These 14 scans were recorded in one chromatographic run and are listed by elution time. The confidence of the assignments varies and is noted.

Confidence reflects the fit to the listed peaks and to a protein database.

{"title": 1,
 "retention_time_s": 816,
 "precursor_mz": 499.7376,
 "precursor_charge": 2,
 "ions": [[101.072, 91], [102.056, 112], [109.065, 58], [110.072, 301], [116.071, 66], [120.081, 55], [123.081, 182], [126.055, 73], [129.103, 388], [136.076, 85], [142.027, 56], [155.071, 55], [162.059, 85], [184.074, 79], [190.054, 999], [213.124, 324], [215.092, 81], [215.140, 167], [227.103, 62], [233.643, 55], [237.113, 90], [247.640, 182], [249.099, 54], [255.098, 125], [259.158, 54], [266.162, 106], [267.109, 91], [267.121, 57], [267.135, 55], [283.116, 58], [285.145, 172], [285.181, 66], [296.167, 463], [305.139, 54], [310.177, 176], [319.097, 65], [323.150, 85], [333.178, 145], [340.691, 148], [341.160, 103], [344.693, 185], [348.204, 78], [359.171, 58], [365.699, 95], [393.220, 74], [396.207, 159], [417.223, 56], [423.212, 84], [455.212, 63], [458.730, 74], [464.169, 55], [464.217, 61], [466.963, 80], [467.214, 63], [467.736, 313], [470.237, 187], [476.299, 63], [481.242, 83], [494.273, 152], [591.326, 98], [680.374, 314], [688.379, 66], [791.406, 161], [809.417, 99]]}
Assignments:
333.178  y3 +KDA
470.237  y4 +H
680.374  y6 +PL
340.691  y6²⁺
809.417  y7 +E
190.054  b1 +[+42.0106]-M[+15.9949]
319.097  b2 +E
455.212  b7²⁺
791.406  y7-H2O
396.207  y7-H2O²⁺
255.098  b2-CH4SO
162.059  a1
467.736  precursor-CH4SO²⁺
348.204  internal PLH
476.299  internal PLHK
494.273  internal LHKD
591.326  internal PLHKD
102.056  E immonium
110.072  H immonium
Possible peptides:
1) [+42.0106]-M[+15.9949]EPLHKDA | 0.99
Precursor mass error: +6.8 ppm | Intensity explained: 43% | From protein: Protein stum homolog (Stum, Q0VBF8) | Order not fixed by the main ion series: P3-L4, K6-D7

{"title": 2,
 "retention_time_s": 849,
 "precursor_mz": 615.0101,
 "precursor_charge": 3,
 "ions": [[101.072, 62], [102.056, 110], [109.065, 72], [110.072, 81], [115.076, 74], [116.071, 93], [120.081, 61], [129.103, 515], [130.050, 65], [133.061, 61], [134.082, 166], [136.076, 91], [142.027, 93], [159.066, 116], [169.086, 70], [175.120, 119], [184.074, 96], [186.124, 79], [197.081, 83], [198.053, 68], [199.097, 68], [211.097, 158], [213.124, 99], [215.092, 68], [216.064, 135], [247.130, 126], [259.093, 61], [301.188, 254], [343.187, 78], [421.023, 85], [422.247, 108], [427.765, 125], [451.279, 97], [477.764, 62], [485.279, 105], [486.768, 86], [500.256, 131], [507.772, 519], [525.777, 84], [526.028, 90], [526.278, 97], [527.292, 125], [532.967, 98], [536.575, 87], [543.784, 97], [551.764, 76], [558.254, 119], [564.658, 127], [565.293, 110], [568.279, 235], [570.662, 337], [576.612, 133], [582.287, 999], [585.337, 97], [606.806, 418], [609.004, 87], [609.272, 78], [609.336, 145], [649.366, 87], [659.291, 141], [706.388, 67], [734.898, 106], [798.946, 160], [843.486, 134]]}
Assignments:
247.130  y2 +LD
527.292  b4
427.765  b7²⁺ +KAK
485.279  b8²⁺ +D
585.337  b10²⁺ +SL
649.366  b11²⁺ +Q
706.388  b12²⁺ +N
734.898  b13²⁺ +G
798.946  b14²⁺ +K
609.004  precursor-H2O³⁺
609.336  precursor-NH3³⁺
101.072  Q immonium
102.056  E immonium
Possible peptides:
1) IRQEKAKDSLQNGKLD | 0.90
Precursor mass error: +6.8 ppm | Intensity explained: 16% | From protein: TLC domain-containing protein 4 (Tlcd4, Q8CGF5) | Order not fixed by the main ion series: I1-E4, K5-K7, S9-L10, L15-D16

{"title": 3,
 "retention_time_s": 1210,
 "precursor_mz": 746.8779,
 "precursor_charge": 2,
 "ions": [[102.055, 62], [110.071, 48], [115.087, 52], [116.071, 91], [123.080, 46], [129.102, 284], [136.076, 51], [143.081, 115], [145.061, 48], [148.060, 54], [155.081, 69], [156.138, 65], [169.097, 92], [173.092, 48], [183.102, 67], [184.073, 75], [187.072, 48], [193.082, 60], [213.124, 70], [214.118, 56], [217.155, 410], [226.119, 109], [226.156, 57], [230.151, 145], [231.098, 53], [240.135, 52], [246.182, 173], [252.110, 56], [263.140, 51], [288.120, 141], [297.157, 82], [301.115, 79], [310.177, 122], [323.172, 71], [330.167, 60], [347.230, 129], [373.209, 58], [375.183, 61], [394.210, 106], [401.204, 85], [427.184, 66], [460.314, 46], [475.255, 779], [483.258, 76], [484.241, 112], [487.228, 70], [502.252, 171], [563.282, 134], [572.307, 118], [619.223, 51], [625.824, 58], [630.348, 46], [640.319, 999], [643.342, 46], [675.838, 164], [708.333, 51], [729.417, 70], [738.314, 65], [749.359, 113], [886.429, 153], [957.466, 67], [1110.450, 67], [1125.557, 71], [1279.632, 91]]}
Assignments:
475.255  y5
572.307  y6 +P
643.342  y7 +A
886.429  y10 +GGE
957.466  y11 +A
1125.557  y13 +PA
563.282  y13²⁺
1279.632  y15 +PG
640.319  y15²⁺
675.838  y16²⁺ +A
143.081  b2 +AA
214.118  b3 +A
115.087  a2
226.119  internal APG
240.135  internal AAP
297.157  internal AAPG
323.172  internal APGP
394.210  internal PGPAA
483.258  internal PKAGE
102.055  E immonium
Possible peptides:
1) AAAPGPAAGGEAPKAGEA | 0.90
Precursor mass error: +6.3 ppm | Intensity explained: 47% | From protein: Brain acid soluble protein 1 (Basp1, Q91XV3) | Order not fixed by the main ion series: P4-G5, P6-A7, G9-E11, K14-A18

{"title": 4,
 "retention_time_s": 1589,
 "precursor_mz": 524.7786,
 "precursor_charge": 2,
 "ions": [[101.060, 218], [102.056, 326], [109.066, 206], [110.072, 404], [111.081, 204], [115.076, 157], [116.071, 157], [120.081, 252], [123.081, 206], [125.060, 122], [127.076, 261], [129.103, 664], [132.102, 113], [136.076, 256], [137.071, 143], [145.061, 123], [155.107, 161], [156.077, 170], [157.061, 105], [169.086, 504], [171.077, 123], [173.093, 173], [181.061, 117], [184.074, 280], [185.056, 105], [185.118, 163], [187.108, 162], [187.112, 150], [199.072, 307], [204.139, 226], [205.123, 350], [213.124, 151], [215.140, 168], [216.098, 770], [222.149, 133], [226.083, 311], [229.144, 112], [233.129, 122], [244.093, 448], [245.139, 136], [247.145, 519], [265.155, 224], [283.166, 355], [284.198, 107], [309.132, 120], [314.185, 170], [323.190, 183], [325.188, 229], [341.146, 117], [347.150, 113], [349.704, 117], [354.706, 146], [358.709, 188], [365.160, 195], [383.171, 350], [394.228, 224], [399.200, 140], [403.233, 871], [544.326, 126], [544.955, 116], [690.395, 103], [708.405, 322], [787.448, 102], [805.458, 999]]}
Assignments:
399.200  y4
708.405  y7 +PLV
354.706  y7²⁺
805.458  y8 +P
403.233  y8²⁺
244.093  b2 +NE
341.146  b3 +P
690.395  y7-H2O
787.448  y8-H2O
394.228  y8-H2O²⁺
226.083  b2-H2O
216.098  a2
544.326  internal PPLVH
102.056  E immonium
110.072  H immonium
Possible peptides:
1) NEPPLVHTAA | 0.90
Precursor mass error: +7.4 ppm | Intensity explained: 35% | From protein: Proteasome subunit beta type-6 (Psmb6, Q60692) | Order not fixed by the main ion series: N1-E2, P4-V6, H7-A10

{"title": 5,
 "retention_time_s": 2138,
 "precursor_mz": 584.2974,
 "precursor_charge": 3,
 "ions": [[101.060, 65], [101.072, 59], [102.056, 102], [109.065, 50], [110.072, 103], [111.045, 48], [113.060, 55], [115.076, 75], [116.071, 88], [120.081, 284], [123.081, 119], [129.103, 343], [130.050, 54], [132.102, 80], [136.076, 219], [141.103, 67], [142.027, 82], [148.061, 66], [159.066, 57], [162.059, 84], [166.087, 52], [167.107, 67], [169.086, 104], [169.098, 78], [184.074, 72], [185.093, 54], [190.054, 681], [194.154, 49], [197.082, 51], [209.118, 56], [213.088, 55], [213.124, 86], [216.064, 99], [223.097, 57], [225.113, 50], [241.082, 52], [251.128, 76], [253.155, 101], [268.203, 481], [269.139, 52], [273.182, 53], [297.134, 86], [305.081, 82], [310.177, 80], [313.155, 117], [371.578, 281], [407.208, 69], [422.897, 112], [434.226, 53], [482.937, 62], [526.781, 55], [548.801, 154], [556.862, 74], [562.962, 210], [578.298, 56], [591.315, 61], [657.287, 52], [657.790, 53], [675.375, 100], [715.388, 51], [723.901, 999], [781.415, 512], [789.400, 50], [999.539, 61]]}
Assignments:
675.375  y14²⁺
723.901  y15²⁺ +P
482.937  y15³⁺
781.415  y16²⁺ +D
190.054  b1 +[+42.0106]-M[+15.9949]
305.081  b2 +D
715.388  y15-NH3²⁺
241.082  b2-CH4SO
162.059  a1
562.962  precursor-CH4SO³⁺
110.072  H immonium
Possible peptides:
1) [+42.0106]-M[+15.9949]DPSAALHRRPAGGSLG | 0.60

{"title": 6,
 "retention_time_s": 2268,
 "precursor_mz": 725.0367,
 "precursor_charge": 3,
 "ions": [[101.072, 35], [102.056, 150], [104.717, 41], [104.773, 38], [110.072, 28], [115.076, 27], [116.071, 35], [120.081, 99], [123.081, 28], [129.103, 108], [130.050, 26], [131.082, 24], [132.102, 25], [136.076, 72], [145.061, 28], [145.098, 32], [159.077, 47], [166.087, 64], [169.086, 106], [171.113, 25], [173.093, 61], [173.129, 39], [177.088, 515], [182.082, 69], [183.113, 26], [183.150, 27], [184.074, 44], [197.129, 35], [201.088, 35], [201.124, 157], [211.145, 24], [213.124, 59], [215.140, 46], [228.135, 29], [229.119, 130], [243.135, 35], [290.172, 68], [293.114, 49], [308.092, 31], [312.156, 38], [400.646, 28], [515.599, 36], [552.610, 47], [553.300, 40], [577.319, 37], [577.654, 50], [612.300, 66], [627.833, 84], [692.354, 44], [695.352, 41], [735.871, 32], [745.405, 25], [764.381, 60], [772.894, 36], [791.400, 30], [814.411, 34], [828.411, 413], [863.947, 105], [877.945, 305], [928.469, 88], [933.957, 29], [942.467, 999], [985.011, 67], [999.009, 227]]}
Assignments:
177.088  y2 +SA
290.172  y3 +I
173.093  b2 +TA
627.833  b11²⁺
692.354  b12²⁺ +E
735.871  b13²⁺ +S
764.381  b14²⁺ +G
828.411  b15²⁺ +Q
877.945  b16²⁺ +V
942.467  b17²⁺ +E
999.009  b18²⁺ +I
159.077  y2-H2O
933.957  b17-NH3²⁺
145.098  a2
145.061  internal SG
173.129  internal IS-CO
183.113  internal IS-H2O
201.124  internal IS
215.140  internal EI-CO
228.135  internal VQ
229.119  internal VE
243.135  internal EI
101.072  Q immonium
102.056  E immonium
Possible peptides:
1) TAGVQRIREQDESGQVEISA | 0.90
Precursor mass error: +5.1 ppm | Intensity explained: 66% | From protein: Hepatic and glial cell adhesion molecule (Hepacam, Q640R3) | Order not fixed by the main ion series: T1-A2, G3-D11, S19-A20

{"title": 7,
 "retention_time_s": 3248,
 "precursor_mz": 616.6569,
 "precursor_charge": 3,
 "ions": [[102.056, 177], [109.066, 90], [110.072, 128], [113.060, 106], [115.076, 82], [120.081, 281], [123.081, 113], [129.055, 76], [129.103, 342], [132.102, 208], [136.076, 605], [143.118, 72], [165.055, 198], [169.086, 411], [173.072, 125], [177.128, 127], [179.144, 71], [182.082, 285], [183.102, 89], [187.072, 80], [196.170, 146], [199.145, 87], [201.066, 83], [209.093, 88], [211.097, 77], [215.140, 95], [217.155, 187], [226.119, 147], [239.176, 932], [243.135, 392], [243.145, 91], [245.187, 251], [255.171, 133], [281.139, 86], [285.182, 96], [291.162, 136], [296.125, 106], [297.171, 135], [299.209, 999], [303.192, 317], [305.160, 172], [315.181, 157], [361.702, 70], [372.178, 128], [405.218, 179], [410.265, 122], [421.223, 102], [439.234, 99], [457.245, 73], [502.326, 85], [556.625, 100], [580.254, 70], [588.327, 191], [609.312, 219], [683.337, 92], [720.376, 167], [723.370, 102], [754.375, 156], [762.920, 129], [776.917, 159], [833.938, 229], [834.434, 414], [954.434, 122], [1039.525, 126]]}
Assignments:
182.082  y1 +Y
296.125  y2 +N
1039.525  y8
609.312  b5
305.160  b5²⁺
361.702  b6²⁺ +I
405.218  b7²⁺ +S
720.376  b12²⁺
776.917  b13²⁺ +I
833.938  b14²⁺ +N
110.072  H immonium
136.076  Y immonium
834.434  b14²⁺+i
Possible peptides:
1) SDRLHISPDRVYINY | 0.90
Precursor mass error: +8.8 ppm | Intensity explained: 24% | From protein: Macrophage migration inhibitory factor (Mif, P34884) | Order not fixed by the main ion series: S1-H5, P8-Y12

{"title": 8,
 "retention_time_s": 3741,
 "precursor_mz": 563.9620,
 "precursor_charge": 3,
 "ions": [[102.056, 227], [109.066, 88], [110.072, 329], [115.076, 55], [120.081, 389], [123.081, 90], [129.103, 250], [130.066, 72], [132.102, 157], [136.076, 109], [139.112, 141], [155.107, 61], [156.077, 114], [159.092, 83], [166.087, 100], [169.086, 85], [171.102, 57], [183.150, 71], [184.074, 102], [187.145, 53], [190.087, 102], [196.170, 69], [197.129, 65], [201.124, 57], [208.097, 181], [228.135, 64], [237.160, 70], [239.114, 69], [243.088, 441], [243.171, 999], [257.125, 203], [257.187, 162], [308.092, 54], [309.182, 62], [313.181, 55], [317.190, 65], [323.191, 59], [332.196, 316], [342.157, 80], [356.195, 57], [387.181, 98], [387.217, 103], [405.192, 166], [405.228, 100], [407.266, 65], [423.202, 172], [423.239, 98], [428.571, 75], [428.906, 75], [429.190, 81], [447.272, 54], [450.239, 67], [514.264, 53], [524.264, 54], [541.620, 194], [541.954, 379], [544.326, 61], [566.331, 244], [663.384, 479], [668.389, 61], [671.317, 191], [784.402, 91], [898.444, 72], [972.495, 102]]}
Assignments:
257.125  y2 +HT
356.195  y3 +V
566.331  y5 +PL
663.384  y6 +P
332.196  y6²⁺
342.157  b3 +GFH
429.190  b4 +S
671.317  b6 +IE
784.402  b7 +L
898.444  b8 +N
102.056  y1-H2O
239.114  y2-H2O
323.191  y6-H2O²⁺
524.264  b5-H2O
407.266  internal PPLV
447.272  internal PLVH
544.326  internal PPLVH
110.072  H immonium
120.081  F immonium
Possible peptides:
1) GFHSIELNEPPLVHT | 0.99
Precursor mass error: +7.1 ppm | Intensity explained: 35% | From protein: Proteasome subunit beta type-6 (Psmb6, Q60692) | Order not fixed by the main ion series: G1-H3, I5-E6, P11-L12, H14-T15

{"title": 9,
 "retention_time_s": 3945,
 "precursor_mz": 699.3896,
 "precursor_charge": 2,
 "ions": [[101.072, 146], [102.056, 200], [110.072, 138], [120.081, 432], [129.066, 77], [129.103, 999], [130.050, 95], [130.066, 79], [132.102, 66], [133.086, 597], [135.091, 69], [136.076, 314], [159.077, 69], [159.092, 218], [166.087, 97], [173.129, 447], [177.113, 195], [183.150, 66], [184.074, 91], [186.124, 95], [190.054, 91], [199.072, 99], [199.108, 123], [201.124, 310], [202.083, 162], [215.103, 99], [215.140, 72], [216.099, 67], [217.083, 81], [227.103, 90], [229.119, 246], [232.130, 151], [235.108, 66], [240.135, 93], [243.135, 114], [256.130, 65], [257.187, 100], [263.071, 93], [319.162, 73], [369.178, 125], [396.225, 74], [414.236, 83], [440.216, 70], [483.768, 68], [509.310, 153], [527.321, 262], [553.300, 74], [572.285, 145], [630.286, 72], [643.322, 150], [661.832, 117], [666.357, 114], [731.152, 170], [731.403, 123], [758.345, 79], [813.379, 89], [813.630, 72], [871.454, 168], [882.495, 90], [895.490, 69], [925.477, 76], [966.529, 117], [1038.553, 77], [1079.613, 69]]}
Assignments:
232.130  y2 +NV
319.162  y3 +S
871.454  y9
414.236  b4
527.321  b5 +L
895.490  b9
966.529  b10 +A
483.768  b10²⁺
1079.613  b11 +L
215.103  y2-NH3
396.225  b4-H2O
509.310  b5-H2O
102.056  a1
159.077  a2
Possible peptides:
1) EGKVLPGVDALSNV | 0.90
Precursor mass error: +6.0 ppm | Intensity explained: 18% | From protein: Phosphoglycerate kinase 1 (Pgk1, P09411) | Order not fixed by the main ion series: E1-V4, P6-D9, N13-V14

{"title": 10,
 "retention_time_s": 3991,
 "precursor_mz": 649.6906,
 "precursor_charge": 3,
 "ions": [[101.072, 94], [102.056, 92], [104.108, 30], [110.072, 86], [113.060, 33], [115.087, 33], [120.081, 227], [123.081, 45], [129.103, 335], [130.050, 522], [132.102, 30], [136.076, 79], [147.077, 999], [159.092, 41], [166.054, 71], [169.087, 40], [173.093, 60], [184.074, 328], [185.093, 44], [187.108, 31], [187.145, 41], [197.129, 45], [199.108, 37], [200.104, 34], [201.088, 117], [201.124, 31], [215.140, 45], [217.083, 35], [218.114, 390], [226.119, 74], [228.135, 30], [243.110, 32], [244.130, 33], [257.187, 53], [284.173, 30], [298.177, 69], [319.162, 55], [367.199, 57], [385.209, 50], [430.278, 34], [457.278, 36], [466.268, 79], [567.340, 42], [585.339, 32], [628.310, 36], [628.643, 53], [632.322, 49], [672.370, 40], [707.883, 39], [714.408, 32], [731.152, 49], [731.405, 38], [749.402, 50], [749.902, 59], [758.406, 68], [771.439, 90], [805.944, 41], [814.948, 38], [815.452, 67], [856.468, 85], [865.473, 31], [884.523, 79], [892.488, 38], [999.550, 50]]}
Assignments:
147.077  y1 +Q
218.114  y2 +A
319.162  y3 +T
457.278  b4
585.339  b5 +Q
672.370  b6 +S
771.439  b7 +V
884.523  b8 +I
999.550  b9 +D
707.883  b13²⁺
758.406  b14²⁺ +T
814.948  b15²⁺ +L
865.473  b16²⁺ +T
130.050  y1-NH3
200.104  y2-H2O
201.088  y2-NH3
749.402  b14-H2O²⁺
805.944  b15-H2O²⁺
856.468  b16-H2O²⁺
173.093  internal TA
187.108  internal SV
187.145  internal TL-CO
197.129  internal TL-H2O
215.140  internal TL
217.083  internal SE
228.135  internal QV
244.130  internal DK
101.072  Q immonium
102.056  E immonium
749.902  b14-H2O²⁺+i
815.452  b15²⁺+i
Possible peptides:
1) KTQVQSVIDKASETLTAQ | 0.99
Precursor mass error: +9.2 ppm | Intensity explained: 60% | From protein: Apolipoprotein A-I (Apoa1, Q00623) | Order not fixed by the main ion series: K1-V4, K10-E13

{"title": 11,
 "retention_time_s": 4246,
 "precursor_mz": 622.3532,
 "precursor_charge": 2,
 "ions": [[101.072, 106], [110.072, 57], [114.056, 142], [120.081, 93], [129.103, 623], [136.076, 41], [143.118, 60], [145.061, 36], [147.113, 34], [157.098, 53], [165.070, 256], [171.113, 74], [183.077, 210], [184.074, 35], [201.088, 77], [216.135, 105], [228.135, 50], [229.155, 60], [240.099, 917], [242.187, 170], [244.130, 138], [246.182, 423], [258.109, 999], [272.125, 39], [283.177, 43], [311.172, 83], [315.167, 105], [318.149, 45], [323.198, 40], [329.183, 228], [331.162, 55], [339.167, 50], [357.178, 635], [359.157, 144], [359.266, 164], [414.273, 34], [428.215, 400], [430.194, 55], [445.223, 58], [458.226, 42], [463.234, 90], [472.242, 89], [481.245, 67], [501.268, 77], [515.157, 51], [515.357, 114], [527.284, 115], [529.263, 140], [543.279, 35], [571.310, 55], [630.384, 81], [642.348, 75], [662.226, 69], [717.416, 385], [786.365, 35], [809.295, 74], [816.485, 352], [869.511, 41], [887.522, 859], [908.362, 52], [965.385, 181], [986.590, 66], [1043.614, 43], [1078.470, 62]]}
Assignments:
246.182  y2 +KV
359.266  y3 +I
515.357  y5 +GV
630.384  y6 +D
717.416  y7 +S
816.485  y8 +V
887.522  y9 +A
986.590  y10 +V
1043.614  y11 +G
114.056  b1 +[+42.0106]-A
201.088  b2 +S
258.109  b3 +G
357.178  b4 +V
428.215  b5 +A
527.284  b6 +V
786.365  b9 +SDG
229.155  y2-NH3
869.511  y9-H2O
183.077  b2-H2O
240.099  b3-H2O
339.167  b4-H2O
329.183  a4
129.103  internal GV-CO
143.118  internal VA-CO
145.061  internal SG
157.098  internal GV
171.113  internal VA
228.135  internal GVA
242.187  internal IK
244.130  internal SGV
272.125  internal DGV
315.167  internal SGVA
359.157  internal VSDG
Possible peptides:
1) [+42.0106]-ASGVAVSDGVIKV | 0.99
Precursor mass error: +7.9 ppm | Intensity explained: 77% | From protein: Cofilin-1 (Cfl1, P18760) | Order not fixed by the main ion series: K12-V13

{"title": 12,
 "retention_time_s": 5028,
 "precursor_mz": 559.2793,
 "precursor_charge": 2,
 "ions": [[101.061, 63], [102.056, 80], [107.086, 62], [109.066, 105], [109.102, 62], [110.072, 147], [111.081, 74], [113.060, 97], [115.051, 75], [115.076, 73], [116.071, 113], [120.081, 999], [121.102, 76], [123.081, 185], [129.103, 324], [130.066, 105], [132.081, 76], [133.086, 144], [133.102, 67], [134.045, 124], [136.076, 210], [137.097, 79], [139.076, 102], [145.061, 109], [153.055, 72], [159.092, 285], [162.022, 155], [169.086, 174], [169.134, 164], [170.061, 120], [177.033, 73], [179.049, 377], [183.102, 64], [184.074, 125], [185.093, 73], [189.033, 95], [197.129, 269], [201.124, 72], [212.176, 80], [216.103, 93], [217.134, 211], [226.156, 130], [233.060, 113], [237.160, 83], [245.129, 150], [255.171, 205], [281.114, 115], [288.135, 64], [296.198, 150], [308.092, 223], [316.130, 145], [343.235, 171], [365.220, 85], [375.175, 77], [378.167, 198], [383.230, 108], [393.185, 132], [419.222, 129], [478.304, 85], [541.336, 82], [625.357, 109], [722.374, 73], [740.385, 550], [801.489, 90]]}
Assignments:
134.045  y1 +D
281.114  y2 +F
378.167  y3 +P
197.129  b2 +PV
296.198  b3 +V
383.230  b4 +S
625.357  b6 +IE
740.385  b7 +D
365.220  b4-H2O
478.304  b5-H2O
722.374  b7-H2O
169.134  a2
102.056  E immonium
120.081  F immonium
Possible peptides:
1) PVVSIEDPFD | 0.99
Precursor mass error: +9.1 ppm | Intensity explained: 33% | Order not fixed by the main ion series: P1-V2, I5-E6

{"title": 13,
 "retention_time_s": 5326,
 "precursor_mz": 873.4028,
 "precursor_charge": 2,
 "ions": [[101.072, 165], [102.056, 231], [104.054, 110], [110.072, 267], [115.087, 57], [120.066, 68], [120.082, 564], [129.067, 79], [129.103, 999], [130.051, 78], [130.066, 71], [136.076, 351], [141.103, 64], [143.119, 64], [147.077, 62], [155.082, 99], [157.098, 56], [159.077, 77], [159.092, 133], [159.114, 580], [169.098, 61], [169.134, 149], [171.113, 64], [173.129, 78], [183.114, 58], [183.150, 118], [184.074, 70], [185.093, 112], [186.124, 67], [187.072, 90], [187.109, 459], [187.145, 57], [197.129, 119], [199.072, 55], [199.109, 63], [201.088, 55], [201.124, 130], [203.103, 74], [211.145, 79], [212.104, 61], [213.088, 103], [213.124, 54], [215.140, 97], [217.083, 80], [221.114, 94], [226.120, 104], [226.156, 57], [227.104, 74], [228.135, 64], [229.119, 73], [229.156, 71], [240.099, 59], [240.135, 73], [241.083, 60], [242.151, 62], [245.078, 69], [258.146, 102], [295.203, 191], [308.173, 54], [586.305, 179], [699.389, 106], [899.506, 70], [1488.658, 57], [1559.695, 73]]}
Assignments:
586.305  y5
699.389  y6 +L
899.506  y8 +SL
1488.658  y13
1559.695  y14 +A
187.109  b2 +SV
258.146  b3 +A
215.140  y2-CH4SO
169.098  b2-H2O
240.135  b3-H2O
159.114  a2
308.173  internal LGH
102.056  E immonium
104.054  M immonium
110.072  H immonium
Possible peptides:
1) SVADDDDESLLGHLM[+15.9949]I | 0.90
Precursor mass error: +4.9 ppm | Intensity explained: 31% | From protein: Adenosine 5'-monophosphoramidase HINT1 (Hint1, P70349) | Order not fixed by the main ion series: S1-V2, D4-E8, S9-L10, G12-I16

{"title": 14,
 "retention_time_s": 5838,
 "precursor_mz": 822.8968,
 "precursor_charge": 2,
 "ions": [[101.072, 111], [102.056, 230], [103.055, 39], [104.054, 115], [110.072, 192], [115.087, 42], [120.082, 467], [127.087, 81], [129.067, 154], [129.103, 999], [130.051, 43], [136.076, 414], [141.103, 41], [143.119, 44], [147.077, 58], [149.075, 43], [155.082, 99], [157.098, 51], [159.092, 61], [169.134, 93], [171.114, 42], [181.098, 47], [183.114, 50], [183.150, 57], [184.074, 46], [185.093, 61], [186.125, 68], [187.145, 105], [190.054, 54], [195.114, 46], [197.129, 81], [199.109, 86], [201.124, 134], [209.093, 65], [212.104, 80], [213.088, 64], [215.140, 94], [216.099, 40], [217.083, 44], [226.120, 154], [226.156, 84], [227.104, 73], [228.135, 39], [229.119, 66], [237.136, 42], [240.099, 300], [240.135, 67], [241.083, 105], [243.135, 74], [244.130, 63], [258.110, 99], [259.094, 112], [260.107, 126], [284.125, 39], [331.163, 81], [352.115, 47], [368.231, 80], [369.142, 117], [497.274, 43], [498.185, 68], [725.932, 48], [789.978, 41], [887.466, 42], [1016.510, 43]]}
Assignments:
368.231  y3 +HVL
497.274  y4 +E
887.466  y7 +NYI
1016.510  y8 +E
258.110  b2 +EQ
240.099  b2-H2O
241.083  b2-NH3
369.142  b3-H2O
498.185  b4-H2O
102.056  a1
101.072  Q immonium
110.072  H immonium
136.076  Y immonium
Possible peptides:
1) EQEELENYIEHVL | 0.90
Precursor mass error: +6.8 ppm | Intensity explained: 28% | From protein: Neurosecretory protein VGF (Vgf, Q0VGU4) | Order not fixed by the main ion series: E1-Q2, E3-L5, N7-I9, H11-L13

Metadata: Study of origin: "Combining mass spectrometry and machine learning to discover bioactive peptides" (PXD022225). Source organism: Mus musculus. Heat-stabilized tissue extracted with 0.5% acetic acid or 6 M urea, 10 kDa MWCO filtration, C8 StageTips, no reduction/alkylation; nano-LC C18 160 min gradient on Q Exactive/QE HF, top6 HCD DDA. The workflow contained no protease digestion step. Frag. method: HCD.